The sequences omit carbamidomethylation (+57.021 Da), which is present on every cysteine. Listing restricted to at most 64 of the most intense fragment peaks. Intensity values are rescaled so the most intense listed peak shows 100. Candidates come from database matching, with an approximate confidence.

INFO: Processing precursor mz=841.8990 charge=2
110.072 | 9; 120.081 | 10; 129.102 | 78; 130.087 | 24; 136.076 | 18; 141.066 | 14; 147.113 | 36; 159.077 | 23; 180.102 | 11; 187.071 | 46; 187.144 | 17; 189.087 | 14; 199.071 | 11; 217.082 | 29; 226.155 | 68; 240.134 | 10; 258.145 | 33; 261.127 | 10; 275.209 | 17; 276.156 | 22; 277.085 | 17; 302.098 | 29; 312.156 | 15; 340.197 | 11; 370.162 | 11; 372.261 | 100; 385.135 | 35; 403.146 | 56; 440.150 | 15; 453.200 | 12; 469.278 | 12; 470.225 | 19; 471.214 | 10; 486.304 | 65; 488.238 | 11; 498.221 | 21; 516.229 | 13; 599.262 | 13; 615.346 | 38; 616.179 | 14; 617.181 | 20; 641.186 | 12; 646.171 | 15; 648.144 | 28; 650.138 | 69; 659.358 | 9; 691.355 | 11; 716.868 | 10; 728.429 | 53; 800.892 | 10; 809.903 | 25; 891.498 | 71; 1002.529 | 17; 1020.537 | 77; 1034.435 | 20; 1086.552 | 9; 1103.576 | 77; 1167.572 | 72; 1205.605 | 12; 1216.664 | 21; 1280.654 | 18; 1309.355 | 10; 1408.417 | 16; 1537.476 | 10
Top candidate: GEDTLM[Oxidation]EYLENPKK
Match probability: 0.99
Modifications: oxidation on M6 | Formula: C72H115N17O27S | Calculated mass: 1681.7869 Da | Precursor mass error: -2.1 ppm | Protein: Cytochrome c (CYCS, P99999) | Location: 61-74 | Protein's organism: Homo sapiens | Order not fixed by the main ion series: G1-E2
Interpreted peaks: 129.102 -> y_1-H2O, 130.087 -> y_1-NH3, 136.076 -> imm Y, 147.113 -> y_1, 159.077 -> a_2, 187.071 -> b_2, 189.087 -> internal DT-CO, 199.071 -> internal DT-H2O, 217.082 -> internal DT, 226.155 -> internal PK, 261.127 -> internal LM[Oxidation], 275.209 -> y_2, 277.085 -> internal M[Oxidation]E, 302.098 -> b_3, 340.197 -> internal NPK, 372.261 -> y_3, 385.135 -> b_4-H2O, 403.146 -> b_4, 440.150 -> internal M[Oxidation]EY, 469.278 -> y_4-NH3, 486.304 -> y_4, 488.238 -> a_5, 498.221 -> b_5-H2O, 516.229 -> b_5, 615.346 -> y_5, 659.358 -> y_11-CH4SO²⁺, 691.355 -> y_11²⁺, 728.429 -> y_6, 809.903 -> parent-CH4SO²⁺, 891.498 -> y_7, 1002.529 -> y_8-H2O, 1020.537 -> y_8, 1103.576 -> y_9-CH4SO, 1167.572 -> y_9, 1216.664 -> y_10-CH4SO, 1280.654 -> y_10

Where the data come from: Organism of origin: Homo sapiens. Peptide fragmentation: HCD.